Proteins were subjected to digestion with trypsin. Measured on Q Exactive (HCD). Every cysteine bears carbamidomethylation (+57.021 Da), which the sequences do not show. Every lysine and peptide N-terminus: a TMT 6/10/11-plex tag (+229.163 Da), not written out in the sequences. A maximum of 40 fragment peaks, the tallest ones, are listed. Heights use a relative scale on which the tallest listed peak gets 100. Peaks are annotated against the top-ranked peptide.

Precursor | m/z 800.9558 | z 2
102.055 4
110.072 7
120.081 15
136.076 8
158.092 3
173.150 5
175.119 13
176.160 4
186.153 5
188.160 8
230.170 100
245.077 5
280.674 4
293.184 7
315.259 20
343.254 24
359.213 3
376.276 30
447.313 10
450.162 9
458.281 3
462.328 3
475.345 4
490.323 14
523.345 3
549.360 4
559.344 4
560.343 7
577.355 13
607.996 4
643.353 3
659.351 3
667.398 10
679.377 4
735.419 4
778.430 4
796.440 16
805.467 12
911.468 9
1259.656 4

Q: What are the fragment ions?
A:
- y1, 376.276
- y2, 447.313
- y4, 667.398
- y5, 796.440
- y6, 911.468
- b1, 343.254
- b2, 490.323
- b3, 577.355
- b5, 805.467
- y5-18, 778.430
- b3-18, 559.344
- a1, 315.259
- a2, 462.328
- a3, 549.360
- N[+0.9840]E internal, 245.077
- Imm-E, 102.055
- Imm-F, 120.081
- Imm-Y, 136.076
- tag ion, 230.170

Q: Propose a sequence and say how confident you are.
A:
1. IFSLN[+0.9840]EGYAK (99%)

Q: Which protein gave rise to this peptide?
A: Fructose-1,6-bisphosphatase isozyme 2 (Fbp2, P70695), residues 209 to 218.

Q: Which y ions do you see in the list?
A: y1, y2, y4, y5 and y6.

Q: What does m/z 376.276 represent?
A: The peak at m/z 376.276 is assigned to y1, which represents the last residue (K), charge 1+.

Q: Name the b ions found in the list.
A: b1, b2, b3 and b5.